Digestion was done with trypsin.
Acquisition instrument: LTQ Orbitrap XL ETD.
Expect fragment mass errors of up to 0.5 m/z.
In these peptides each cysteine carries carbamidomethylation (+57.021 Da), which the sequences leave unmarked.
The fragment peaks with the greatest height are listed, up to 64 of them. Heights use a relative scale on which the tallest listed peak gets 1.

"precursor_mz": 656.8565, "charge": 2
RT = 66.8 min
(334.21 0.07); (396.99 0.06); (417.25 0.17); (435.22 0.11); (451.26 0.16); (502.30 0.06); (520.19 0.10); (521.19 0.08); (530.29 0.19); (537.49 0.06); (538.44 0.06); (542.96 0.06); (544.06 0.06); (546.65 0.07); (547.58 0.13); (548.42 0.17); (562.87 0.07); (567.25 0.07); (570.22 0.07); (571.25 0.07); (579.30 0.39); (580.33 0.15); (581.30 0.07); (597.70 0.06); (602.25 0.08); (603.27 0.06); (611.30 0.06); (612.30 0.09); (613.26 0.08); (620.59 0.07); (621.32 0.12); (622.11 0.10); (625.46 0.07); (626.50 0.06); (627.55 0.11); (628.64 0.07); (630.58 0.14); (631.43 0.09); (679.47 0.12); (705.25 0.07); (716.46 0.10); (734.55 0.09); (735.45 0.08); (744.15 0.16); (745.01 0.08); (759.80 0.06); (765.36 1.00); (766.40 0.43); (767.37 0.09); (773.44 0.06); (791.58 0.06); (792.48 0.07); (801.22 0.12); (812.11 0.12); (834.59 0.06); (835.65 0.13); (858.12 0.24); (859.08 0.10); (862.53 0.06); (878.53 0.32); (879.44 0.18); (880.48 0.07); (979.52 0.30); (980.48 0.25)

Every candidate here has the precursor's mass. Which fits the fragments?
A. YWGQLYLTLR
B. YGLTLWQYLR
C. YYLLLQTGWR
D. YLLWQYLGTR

B, peptide YGLTLWQYLR.

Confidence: confident, 99%
Interpreted peaks: 451.26: y3 +YLR, 579.30: y4 +Q, 765.36: y5 +W, 878.53: y6 +L, 979.52: y7 +T, 334.21: b3 +YGL, 435.22: b4 +T, 548.42: b5 +L, 862.53: b7 +WQ, 417.25: b4-H2O, 530.29: b5-H2O, 716.46: b6-H2O, 580.33: y4 M+1, 766.40: y5 M+1, 879.44: y6 M+1